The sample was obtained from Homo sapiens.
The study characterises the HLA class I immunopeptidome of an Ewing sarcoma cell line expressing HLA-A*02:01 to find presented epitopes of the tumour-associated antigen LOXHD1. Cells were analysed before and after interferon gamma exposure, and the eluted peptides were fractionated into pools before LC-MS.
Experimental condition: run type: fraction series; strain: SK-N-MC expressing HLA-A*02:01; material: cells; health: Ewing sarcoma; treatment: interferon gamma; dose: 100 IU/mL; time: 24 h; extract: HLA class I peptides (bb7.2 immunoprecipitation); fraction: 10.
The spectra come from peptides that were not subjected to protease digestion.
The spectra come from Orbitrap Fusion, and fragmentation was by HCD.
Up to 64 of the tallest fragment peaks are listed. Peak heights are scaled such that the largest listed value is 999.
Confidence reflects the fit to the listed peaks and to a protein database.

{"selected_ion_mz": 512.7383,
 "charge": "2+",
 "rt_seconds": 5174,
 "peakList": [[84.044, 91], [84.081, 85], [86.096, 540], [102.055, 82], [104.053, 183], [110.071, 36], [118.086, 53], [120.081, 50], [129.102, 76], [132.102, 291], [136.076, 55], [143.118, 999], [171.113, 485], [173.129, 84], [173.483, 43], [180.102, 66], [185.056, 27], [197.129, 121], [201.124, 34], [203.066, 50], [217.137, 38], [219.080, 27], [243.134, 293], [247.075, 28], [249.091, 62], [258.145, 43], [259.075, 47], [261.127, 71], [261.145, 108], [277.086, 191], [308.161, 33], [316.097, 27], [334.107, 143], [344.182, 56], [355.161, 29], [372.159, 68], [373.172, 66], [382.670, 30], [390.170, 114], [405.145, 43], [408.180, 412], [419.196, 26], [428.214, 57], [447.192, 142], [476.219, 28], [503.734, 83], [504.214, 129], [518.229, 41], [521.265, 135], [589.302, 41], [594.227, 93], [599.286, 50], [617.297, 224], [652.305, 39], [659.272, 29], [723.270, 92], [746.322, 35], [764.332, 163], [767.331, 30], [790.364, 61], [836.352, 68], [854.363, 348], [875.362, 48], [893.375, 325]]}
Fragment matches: imm. E-H2O 84.04, imm. L/I 86.10, imm. E 102.06, imm. M 104.05, y1 132.10, a2 143.12, b2 171.11, int(SD-H2O) 185.06, int(SD) 203.07, int(DM-CO) 219.08, y2-H2O 243.13, int(DM) 247.08, int(M(+15.99)E-CO) 249.09, b3 258.15, int(M(+15.99)E-H2O) 259.08, int(IM(+15.99)) 261.13, y2 261.15, int(M(+15.99)E) 277.09, int(SDM-H2O) 316.10, int(SDM) 334.11, y3-CH4SO 344.18, b4-H2O 355.16, b4 373.17, y3-H2O 390.17, y3 408.18, int(SDMI) 447.19, a5 476.22, p-H2O++ 503.73, b5 504.21, y4 521.27, a6 589.30, b6-H2O 599.29, b6 617.30, y5 652.31, b7-H2O 746.32, b7 764.33, y6 767.33, y7-CH4SO 790.36, y7-H2O 836.35, y7 854.36, b8-H2O 875.36, b8 893.38
Candidate: AVSDMIM(+15.99)EL
Match confidence: 0.99
Mods: oxidation on M7
Calculated monoisotopic mass: 1023.4617 Da
Share of listed intensity explained: 84%
Bonds covered: 7 of 8
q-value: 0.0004
Protein match: Structural maintenance of chromosomes protein 3 (SMC3, Q9UQE7)
Protein positions: 1156-1164
Order taken from the database: A1-V2